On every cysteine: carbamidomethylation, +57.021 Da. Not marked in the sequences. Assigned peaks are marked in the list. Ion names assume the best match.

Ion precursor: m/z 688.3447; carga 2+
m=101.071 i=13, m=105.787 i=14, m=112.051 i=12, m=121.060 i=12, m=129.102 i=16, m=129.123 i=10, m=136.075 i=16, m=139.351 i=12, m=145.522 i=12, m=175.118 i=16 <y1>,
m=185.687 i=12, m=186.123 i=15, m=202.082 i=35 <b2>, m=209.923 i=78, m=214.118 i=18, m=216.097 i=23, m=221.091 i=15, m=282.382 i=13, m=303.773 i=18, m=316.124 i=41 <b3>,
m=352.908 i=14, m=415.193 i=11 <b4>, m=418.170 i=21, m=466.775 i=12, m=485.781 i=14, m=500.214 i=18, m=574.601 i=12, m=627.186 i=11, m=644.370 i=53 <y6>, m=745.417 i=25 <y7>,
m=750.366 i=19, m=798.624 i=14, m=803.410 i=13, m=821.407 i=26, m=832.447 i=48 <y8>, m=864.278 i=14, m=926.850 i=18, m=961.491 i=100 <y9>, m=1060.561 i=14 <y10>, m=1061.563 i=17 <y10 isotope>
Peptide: SNNVESTPVATTR
How sure: very high
PTMs: none
Formula: C55H94N18O23
Theoretical neutral mass: 1374.6739 Da
Backbone bonds with an ion: 7 of 12
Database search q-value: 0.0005
Source protein: Coiled-coil domain-containing protein CG32809-like isoform X1 (LOC116302944, A0A6P8IPC6)
Residues: 539-551
Peptide ends: one end was not made by the enzyme
Order taken from the database: S1-N2, P8-T12

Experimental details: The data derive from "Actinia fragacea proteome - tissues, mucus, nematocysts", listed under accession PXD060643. The sample under study is from Actinia fragacea. Experimental condition: extract: SDT buffer protein extract, trypsin digest. Peptides were generated by digestion with trypsin. Data acquired on Q Exactive HF.